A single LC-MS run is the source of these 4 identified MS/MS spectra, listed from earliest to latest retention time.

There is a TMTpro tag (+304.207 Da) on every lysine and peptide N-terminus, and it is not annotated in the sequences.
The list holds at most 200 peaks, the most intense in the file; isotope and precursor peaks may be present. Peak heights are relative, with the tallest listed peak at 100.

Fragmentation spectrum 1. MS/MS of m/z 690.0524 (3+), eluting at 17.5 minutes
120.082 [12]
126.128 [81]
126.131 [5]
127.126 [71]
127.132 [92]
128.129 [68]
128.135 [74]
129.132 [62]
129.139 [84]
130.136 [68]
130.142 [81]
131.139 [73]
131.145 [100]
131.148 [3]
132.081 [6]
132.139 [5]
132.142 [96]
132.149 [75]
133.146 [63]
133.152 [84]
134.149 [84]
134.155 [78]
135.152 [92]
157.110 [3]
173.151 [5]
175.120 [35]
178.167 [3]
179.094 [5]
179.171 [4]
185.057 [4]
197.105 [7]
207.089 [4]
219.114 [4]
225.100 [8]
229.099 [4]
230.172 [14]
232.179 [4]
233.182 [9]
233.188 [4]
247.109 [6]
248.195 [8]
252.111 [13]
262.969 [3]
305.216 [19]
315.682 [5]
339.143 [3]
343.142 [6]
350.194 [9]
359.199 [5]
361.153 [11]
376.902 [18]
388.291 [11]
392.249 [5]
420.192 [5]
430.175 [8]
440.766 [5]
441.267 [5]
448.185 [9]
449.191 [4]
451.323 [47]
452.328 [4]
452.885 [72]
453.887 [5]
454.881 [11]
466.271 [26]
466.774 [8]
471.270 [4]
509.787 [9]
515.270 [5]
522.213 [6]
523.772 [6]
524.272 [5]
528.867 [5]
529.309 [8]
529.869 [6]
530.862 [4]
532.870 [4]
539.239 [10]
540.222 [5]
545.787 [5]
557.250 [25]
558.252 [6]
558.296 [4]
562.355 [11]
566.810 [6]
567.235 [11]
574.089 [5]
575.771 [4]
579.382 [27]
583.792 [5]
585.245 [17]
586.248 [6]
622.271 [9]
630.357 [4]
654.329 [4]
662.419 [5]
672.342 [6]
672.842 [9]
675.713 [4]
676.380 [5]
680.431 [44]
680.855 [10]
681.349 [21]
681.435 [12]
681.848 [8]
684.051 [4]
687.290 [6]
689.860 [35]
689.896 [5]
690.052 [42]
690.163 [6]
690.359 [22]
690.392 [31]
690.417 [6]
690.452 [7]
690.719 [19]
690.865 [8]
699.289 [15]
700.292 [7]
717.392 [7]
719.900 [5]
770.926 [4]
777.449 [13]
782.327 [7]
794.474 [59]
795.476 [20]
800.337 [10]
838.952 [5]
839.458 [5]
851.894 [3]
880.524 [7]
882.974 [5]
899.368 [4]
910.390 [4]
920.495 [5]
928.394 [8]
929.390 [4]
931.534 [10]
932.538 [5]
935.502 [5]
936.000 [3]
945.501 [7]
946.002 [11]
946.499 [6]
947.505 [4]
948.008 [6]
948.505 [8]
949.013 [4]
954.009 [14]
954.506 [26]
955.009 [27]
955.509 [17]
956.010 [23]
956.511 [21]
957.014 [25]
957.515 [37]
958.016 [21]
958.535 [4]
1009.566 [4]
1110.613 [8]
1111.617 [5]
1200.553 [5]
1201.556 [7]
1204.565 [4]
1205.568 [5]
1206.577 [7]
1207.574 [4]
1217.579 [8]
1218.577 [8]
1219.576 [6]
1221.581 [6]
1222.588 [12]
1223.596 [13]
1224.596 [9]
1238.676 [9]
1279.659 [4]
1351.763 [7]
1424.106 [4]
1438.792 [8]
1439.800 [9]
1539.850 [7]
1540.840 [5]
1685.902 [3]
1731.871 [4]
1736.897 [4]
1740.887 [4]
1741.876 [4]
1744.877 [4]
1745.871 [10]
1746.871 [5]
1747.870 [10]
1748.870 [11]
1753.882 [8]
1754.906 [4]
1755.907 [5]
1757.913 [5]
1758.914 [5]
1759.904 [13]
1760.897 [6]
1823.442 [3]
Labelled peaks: 175.120 -> y1 +R; 880.524 -> y5; 440.766 -> y5 2+; 1009.566 -> y6 +E; 1110.613 -> y7 +T; 1238.676 -> y8 +Q; 1351.763 -> y9 +I; 676.380 -> y9 2+; 1438.792 -> y10 +S; 719.900 -> y10 2+; 1539.850 -> y11 +T; 838.952 -> y12 2+ +H; 392.249 -> b1 +S; 529.309 -> b2 +H; 630.357 -> b3 +T; 315.682 -> b3 2+; 717.392 -> b4 +S; 359.199 -> b4 2+; 958.535 -> b6 +IQ; 157.110 -> y1-H2O; 350.194 -> b4-H2O 2+; 684.051 -> p-H2O 3+; 690.052 -> p 3+; 305.216 -> tag ion; 126.128 -> reporter; 126.131 -> reporter; 127.126 -> reporter; 127.132 -> reporter; 128.129 -> reporter; 128.135 -> reporter; 129.132 -> reporter; 129.139 -> reporter; 130.136 -> reporter; 130.142 -> reporter; 131.139 -> reporter; 131.145 -> reporter; 131.148 -> reporter; 132.139 -> reporter; 132.142 -> reporter; 132.149 -> reporter; 133.146 -> reporter; 133.152 -> reporter; 134.149 -> reporter; 134.155 -> reporter; 135.152 -> reporter; 441.267 -> y5 2+ 13C; 690.392 -> p 3+ 13C; 839.458 -> y12 2+ 13C; 1111.617 -> y7 13C; 1439.800 -> y10 13C
Rank 1: SHTSIQTEGKTDR [90%]

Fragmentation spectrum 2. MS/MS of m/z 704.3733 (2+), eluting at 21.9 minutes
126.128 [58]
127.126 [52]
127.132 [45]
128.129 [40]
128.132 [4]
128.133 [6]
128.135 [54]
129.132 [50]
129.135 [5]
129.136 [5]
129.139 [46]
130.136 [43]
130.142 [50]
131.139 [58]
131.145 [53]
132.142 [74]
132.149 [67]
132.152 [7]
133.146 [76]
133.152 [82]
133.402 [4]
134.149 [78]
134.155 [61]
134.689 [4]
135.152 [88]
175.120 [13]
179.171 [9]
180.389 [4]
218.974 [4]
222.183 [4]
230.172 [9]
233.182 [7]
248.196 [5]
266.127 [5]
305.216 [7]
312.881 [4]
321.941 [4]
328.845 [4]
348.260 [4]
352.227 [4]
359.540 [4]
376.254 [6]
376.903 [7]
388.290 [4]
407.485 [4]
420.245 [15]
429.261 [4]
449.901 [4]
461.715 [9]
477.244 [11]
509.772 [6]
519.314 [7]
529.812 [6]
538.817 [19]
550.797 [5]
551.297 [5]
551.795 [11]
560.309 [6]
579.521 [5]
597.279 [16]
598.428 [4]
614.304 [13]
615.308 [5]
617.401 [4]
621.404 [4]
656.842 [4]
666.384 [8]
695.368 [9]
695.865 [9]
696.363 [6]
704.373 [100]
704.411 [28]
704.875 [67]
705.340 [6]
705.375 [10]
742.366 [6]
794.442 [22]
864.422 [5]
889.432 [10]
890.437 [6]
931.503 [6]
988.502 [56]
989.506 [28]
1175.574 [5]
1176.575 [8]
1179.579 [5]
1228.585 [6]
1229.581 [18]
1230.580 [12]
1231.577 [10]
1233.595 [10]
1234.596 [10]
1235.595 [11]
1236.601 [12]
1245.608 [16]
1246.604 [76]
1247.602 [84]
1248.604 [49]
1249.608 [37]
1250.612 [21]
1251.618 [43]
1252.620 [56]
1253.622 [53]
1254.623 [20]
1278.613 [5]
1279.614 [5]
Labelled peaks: 175.120 -> y1 +R; 477.244 -> y4 +SQS; 614.304 -> y5 +H; 742.366 -> y6 +Q; 889.432 -> y7 +F; 988.502 -> y8 +V; 420.245 -> b1 +D; 519.314 -> b2 +V; 666.384 -> b3 +F; 794.442 -> b4 +Q; 931.503 -> b5 +H; 509.772 -> b6 2+ +S; 597.279 -> y5-NH3; 695.368 -> p-H2O 2+; 695.865 -> p-NH3 2+; 704.373 -> p 2+; 305.216 -> tag ion; 126.128 -> reporter; 127.126 -> reporter; 127.132 -> reporter; 128.129 -> reporter; 128.132 -> reporter; 128.133 -> reporter; 128.135 -> reporter; 129.132 -> reporter; 129.135 -> reporter; 129.136 -> reporter; 129.139 -> reporter; 130.136 -> reporter; 130.142 -> reporter; 131.139 -> reporter; 131.145 -> reporter; 132.142 -> reporter; 132.149 -> reporter; 132.152 -> reporter; 133.146 -> reporter; 133.152 -> reporter; 134.149 -> reporter; 134.155 -> reporter; 135.152 -> reporter; 615.308 -> y5 13C; 696.363 -> p-NH3 2+ 13C; 704.875 -> p 2+ 13C; 705.375 -> p 2+ 13C2; 890.437 -> y7 13C; 989.506 -> y8 13C
Rank 1: DVFQHSQSR [99%]

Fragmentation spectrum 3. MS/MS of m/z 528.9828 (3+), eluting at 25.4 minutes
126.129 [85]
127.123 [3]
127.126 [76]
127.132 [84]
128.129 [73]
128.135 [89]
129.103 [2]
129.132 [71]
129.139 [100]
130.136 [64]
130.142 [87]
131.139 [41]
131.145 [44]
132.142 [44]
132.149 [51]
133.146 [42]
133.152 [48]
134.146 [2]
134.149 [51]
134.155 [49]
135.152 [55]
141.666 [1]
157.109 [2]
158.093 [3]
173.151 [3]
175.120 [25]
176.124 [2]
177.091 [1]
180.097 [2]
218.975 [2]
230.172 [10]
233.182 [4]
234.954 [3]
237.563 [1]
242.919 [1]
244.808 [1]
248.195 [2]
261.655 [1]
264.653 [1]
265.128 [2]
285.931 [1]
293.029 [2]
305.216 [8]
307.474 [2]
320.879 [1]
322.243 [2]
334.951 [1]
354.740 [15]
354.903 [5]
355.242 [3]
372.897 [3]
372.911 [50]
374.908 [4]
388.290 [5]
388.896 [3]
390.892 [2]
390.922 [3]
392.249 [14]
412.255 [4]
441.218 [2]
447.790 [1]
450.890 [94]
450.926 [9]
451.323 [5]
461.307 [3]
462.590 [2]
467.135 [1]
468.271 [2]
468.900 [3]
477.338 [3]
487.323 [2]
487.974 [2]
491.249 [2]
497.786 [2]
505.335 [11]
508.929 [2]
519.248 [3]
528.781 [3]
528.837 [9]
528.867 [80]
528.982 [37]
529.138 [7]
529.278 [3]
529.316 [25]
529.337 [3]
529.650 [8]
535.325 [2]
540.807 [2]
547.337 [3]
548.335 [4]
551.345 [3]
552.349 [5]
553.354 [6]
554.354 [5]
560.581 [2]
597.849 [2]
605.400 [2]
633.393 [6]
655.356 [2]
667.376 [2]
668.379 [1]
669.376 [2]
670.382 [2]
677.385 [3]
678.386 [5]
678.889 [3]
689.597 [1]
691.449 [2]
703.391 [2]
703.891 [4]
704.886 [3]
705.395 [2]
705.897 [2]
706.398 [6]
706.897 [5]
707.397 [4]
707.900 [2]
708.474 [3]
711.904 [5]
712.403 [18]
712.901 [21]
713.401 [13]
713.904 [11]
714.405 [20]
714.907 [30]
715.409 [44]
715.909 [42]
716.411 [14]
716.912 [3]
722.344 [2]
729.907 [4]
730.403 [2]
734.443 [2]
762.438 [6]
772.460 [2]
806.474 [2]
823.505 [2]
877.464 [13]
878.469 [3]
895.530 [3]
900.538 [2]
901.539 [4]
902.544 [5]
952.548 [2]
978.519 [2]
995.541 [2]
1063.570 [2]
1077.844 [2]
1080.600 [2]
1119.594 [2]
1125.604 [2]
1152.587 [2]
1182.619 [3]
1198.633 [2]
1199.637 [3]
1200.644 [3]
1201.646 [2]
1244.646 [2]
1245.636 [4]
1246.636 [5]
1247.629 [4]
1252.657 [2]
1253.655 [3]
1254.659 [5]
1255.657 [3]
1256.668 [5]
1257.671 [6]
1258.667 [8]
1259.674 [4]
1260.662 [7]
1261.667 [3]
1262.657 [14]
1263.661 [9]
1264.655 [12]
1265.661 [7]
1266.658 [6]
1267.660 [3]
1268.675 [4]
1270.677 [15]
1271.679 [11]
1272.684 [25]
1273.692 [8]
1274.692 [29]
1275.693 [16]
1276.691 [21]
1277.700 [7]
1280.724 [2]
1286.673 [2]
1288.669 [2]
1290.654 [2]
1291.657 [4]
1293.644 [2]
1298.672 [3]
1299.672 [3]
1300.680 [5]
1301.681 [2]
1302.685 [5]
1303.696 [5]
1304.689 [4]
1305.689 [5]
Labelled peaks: 175.120 -> y1 +R; 708.474 -> y3 +TK; 354.740 -> y3 2+; 823.505 -> y4 +D; 412.255 -> y4 2+; 952.548 -> y5 +E; 1080.600 -> y6 +Q; 540.807 -> y6 2+; 392.249 -> b1 +S; 505.335 -> b2 +I; 633.393 -> b3 +Q; 762.438 -> b4 +E; 877.464 -> b5 +D; 978.519 -> b6 +T; 157.109 -> y1-H2O; 158.093 -> y1-NH3; 691.449 -> y3-NH3; 806.474 -> y4-NH3; 1063.570 -> y6-NH3; 487.323 -> b2-H2O; 477.338 -> a2; 605.400 -> a3; 734.443 -> a4; 528.982 -> p 3+; 305.216 -> tag ion; 126.129 -> reporter; 127.123 -> reporter; 127.126 -> reporter; 127.132 -> reporter; 128.129 -> reporter; 128.135 -> reporter; 129.132 -> reporter; 129.139 -> reporter; 130.136 -> reporter; 130.142 -> reporter; 131.139 -> reporter; 131.145 -> reporter; 132.142 -> reporter; 132.149 -> reporter; 133.146 -> reporter; 133.152 -> reporter; 134.146 -> reporter; 134.149 -> reporter; 134.155 -> reporter; 135.152 -> reporter; 176.124 -> y1 13C; 355.242 -> y3 2+ 13C; 529.316 -> p 3+ 13C; 529.650 -> p 3+ 13C2; 878.469 -> b5 13C
Rank 1: SIQEDTKR [99%]

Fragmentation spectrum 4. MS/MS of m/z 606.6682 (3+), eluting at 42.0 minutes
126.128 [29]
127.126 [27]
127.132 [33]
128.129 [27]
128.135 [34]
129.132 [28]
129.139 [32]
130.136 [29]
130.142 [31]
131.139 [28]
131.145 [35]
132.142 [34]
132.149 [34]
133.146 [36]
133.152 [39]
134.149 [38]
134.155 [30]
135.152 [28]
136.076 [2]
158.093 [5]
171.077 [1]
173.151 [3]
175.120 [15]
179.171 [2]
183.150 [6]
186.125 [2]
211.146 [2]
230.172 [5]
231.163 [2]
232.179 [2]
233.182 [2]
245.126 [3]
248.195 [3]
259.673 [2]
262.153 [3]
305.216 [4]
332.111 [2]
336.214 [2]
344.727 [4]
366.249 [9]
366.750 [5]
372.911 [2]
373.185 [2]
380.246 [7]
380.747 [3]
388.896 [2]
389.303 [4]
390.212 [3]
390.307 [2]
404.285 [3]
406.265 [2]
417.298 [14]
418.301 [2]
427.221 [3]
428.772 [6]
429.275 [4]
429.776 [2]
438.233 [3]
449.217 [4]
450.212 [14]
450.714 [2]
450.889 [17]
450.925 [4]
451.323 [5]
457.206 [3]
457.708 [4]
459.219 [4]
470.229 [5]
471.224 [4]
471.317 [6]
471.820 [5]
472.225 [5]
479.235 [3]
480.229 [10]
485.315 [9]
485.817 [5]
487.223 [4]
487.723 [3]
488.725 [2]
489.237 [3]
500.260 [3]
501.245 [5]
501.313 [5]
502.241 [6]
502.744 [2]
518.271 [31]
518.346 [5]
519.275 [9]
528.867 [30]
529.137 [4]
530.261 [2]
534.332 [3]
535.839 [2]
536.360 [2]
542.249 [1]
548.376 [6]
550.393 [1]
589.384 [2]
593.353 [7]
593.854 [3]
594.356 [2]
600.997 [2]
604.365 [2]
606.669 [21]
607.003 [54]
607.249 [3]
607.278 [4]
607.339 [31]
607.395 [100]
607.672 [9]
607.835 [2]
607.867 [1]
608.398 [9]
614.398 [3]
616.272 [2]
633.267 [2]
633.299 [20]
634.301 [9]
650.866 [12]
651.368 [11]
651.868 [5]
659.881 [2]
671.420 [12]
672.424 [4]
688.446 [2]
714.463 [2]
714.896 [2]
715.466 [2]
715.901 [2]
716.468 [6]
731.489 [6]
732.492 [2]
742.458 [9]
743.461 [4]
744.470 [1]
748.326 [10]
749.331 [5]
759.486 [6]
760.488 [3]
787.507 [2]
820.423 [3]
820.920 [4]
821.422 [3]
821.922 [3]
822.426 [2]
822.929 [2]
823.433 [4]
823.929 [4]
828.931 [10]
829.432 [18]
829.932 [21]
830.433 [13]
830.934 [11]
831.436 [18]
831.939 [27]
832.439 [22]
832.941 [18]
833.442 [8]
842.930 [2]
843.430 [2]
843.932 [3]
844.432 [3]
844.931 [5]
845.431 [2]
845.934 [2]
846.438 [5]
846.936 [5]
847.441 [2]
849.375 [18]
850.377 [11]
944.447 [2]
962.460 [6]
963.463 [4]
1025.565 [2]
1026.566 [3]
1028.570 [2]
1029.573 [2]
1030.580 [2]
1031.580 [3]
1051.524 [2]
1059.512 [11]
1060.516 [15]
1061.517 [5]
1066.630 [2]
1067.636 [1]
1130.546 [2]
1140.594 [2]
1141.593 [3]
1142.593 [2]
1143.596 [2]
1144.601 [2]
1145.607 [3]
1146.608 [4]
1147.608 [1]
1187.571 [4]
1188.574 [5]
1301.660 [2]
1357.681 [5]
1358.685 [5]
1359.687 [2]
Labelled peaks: 175.120 -> y1 +R; 262.153 -> y2 +S; 390.212 -> y3 +Q; 518.271 -> y4 +Q; 633.299 -> y5 +D; 748.326 -> y6 +D; 849.375 -> y7 +T; 962.460 -> y8 +L; 1059.512 -> y9 +P; 530.261 -> y9 2+; 1130.546 -> y10 +A; 1187.571 -> y11 +G; 1357.681 -> y13 +GL; 231.163 -> b1 2+ +R; 259.673 -> b2 2+ +G; 688.446 -> b4 +LG; 344.727 -> b4 2+; 759.486 -> b5 +A; 380.246 -> b5 2+; 428.772 -> b6 2+ +P; 485.315 -> b7 2+ +L; 535.839 -> b8 2+ +T; 593.353 -> b9 2+ +D; 650.866 -> b10 2+ +D; 714.896 -> b11 2+ +Q; 158.093 -> y1-NH3; 245.126 -> y2-NH3; 373.185 -> y3-NH3; 500.260 -> y4-H2O; 501.245 -> y4-NH3; 616.272 -> y5-NH3; 944.447 -> y8-H2O; 501.313 -> b2-NH3; 614.398 -> b3-NH3; 671.420 -> b4-NH3; 336.214 -> b4-NH3 2+; 742.458 -> b5-NH3; 731.489 -> a5; 600.997 -> p-NH3 3+; 606.669 -> p 3+; 332.111 -> TDD internal; 427.221 -> PLTD internal; 542.249 -> PLTDD internal; 305.216 -> tag ion; 126.128 -> reporter; 127.126 -> reporter; 127.132 -> reporter; 128.129 -> reporter; 128.135 -> reporter; 129.132 -> reporter; 129.139 -> reporter; 130.136 -> reporter; 130.142 -> reporter; 131.139 -> reporter; 131.145 -> reporter; 132.142 -> reporter; 132.149 -> reporter; 133.146 -> reporter; 133.152 -> reporter; 134.149 -> reporter; 134.155 -> reporter; 135.152 -> reporter; 380.747 -> b5 2+ 13C; 429.275 -> b6 2+ 13C; 429.776 -> b6 2+ 13C2; 485.817 -> b7 2+ 13C; 519.275 -> y4 13C; 593.854 -> b9 2+ 13C; 594.356 -> b9 2+ 13C2; 634.301 -> y5 13C; 651.368 -> b10 2+ 13C; 651.868 -> b10 2+ 13C2; 672.424 -> b4-NH3 13C; 732.492 -> a5 13C; 743.461 -> b5-NH3 13C; 744.470 -> b5-NH3 13C2; 749.331 -> y6 13C; 760.488 -> b5 13C; 850.377 -> y7 13C; 963.463 -> y8 13C; 1060.516 -> y9 13C; 1061.517 -> y9 13C2; 1188.574 -> y11 13C; 1358.685 -> y13 13C; 1359.687 -> y13 13C2
Rank 1: RGLGAPLTDDQQSR [99%]

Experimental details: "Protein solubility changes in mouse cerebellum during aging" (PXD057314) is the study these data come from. Species: Mus musculus. The digestion used trypsin. Setup: Orbitrap Exploris 480, HCD.